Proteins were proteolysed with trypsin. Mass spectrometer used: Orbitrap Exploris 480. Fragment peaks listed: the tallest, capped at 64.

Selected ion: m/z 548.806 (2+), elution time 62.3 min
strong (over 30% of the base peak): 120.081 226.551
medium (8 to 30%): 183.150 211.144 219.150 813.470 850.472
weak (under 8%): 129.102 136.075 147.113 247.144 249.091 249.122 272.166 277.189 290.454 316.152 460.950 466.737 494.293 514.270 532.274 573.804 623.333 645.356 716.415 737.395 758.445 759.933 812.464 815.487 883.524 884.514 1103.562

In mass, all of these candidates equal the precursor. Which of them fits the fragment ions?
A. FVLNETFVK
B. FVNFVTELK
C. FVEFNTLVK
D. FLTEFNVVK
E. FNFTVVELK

Final answer: A, FVLNETFVK. Count the b and y ions that match: 6 for A, 3 for B, 3 for C, 1 for D and 1 for E.

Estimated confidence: 99%
Fragment assignments: 120.081 = imm. F; 219.150 = a2; 850.472 = y7; 623.333 = y5; 247.144 = b2; 129.102 = y1-H2O; 147.113 = y1; 737.395 = y6; 494.293 = y4